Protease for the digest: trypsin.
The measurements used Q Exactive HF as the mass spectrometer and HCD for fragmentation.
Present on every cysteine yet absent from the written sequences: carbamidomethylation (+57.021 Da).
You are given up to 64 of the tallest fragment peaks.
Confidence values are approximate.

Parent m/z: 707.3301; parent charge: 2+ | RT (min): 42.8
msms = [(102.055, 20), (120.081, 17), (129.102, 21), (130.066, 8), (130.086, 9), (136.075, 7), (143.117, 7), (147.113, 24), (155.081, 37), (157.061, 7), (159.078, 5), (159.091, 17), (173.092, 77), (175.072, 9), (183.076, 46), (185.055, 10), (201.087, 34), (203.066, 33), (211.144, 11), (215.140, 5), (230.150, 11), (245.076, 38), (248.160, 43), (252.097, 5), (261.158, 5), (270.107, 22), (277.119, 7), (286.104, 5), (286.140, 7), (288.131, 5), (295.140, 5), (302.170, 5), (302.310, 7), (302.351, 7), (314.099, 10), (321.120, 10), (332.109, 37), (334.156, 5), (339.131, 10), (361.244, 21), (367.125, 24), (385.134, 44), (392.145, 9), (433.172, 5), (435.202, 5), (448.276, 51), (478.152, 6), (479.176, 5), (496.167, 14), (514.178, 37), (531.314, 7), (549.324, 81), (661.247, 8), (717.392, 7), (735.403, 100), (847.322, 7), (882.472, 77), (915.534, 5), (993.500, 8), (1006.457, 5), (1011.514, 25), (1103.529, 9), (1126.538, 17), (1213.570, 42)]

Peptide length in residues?
12 residues.

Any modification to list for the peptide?
Modifications to report: none.

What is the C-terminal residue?
Lysine (K).

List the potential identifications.
EASDEFWTSLTK (0.99)

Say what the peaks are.
147.113 is y(1), 248.160 is y(2), 361.244 is y(3), 448.276 is y(4), 549.324 is y(5), 735.403 is y(6), 882.472 is y(7), 1011.514 is y(8), 1126.538 is y(9), 1213.570 is y(10), 201.087 is b(2), 129.102 is y(1)-H2O, 130.086 is y(1)-NH3, 230.150 is y(2)-H2O, 531.314 is y(5)-H2O, 717.392 is y(6)-H2O, 993.500 is y(8)-H2O, 183.076 is b(2)-H2O, 270.107 is b(3)-H2O, 385.134 is b(4)-H2O, 514.178 is b(5)-H2O, 661.247 is b(6)-H2O, 847.322 is b(7)-H2O, 102.055 is a(1), 173.092 is a(2), 159.078 is internal AS, 175.072 is internal SD-CO, 185.055 is internal SD-H2O, 203.066 is internal SD, 215.140 is internal LT, 245.076 is internal DE, 277.119 is internal EF, 288.131 is internal WT, 302.170 is internal TSL, 314.099 is internal SDE-H2O, 332.109 is internal SDE, 334.156 is internal FW, 392.145 is internal DEF, 435.202 is internal FWT, 479.176 is internal SDEF, 120.081 is imm. F, 159.091 is imm. W